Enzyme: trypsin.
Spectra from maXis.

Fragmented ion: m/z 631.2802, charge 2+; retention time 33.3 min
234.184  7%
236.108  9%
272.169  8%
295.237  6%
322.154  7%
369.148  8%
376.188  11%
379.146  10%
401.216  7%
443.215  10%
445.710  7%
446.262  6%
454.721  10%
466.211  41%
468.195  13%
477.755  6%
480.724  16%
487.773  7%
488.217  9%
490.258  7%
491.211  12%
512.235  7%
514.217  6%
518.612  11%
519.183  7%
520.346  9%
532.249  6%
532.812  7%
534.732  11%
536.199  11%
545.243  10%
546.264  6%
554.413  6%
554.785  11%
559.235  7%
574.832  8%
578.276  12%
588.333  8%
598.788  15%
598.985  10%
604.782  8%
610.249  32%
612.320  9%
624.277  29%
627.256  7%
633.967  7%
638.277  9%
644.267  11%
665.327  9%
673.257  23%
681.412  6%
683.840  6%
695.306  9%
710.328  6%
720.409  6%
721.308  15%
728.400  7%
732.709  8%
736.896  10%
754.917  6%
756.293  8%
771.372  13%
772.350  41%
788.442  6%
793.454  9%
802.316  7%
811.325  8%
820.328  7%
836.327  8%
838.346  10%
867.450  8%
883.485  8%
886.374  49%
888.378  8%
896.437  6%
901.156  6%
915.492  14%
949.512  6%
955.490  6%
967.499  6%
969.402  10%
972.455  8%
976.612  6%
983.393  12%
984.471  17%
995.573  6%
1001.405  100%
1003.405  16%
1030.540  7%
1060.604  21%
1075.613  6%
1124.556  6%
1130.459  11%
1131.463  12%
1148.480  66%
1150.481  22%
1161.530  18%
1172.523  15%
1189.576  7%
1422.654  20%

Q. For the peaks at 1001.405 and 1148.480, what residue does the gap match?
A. The peaks are 147.075 apart, matching phenylalanine (F) with residue mass 147.068.

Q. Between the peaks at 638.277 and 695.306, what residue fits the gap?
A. gap=57.029; residue=glycine (G); residue mass=57.021

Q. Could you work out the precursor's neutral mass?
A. Computed: 1260.546 Da. Method: (m/z − 1.00728) × 2.

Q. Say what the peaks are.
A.
m/z 376.188: b3+
m/z 466.211: y3+
m/z 491.211: b4+
m/z 624.277: y5+
m/z 638.277: b5+
m/z 695.306: b6+
m/z 886.374: y7+
m/z 983.393: y8-H2O+
m/z 1001.405: y8+
m/z 1130.459: y9-H2O+
m/z 1131.463: y9-H2O+ M+1
m/z 1148.480: y9+

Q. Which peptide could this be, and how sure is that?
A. IFDDFGTHYF, 99%